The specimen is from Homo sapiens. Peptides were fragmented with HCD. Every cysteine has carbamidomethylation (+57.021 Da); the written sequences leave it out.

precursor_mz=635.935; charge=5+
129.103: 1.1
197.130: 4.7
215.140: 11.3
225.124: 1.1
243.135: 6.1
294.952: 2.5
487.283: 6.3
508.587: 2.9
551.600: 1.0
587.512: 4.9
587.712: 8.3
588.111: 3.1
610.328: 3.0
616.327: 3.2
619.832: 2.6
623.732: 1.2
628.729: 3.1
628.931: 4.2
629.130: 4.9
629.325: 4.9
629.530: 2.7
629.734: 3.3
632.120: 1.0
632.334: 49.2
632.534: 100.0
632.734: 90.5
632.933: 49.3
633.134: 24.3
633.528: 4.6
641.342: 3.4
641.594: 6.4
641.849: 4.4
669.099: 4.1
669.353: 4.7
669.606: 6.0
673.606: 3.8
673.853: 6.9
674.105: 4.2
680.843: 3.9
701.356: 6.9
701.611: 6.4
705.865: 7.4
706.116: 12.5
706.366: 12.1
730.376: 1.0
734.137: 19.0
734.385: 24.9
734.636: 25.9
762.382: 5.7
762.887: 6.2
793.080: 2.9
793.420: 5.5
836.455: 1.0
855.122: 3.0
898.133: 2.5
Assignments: 487.283 (y7++), 616.327 (y9++), 680.843 (y10++), 762.382 (y11++), 508.587 (y11+++), 551.600 (y12+++), 793.080 (y19+++), 587.512 (y24^5), 243.135 (b2), 225.124 (b2-H2O), 215.140 (a2), 632.334 (p-H2O^5), 632.534 (p-NH3^5), 587.712 (y24^5 13C), 632.734 (p-NH3^5 13C), 632.933 (p-NH3^5 13C2), 633.134 (p-NH3^5 13C3), 762.887 (y11++ 13C), 793.420 (y19+++ 13C)
Candidate: ELLEEGKGVIRGNKEYEEEKRQEKER (high, 90%)
Modifications: none; Elemental formula: C134H223N41O48; Calculated mass: 3174.6269 Da; Intensity explained: 64%; Bond coverage: 7 of 25; Residues whose order the peaks leave open: E1-L2, L3-K7, G8-K14, K20-R26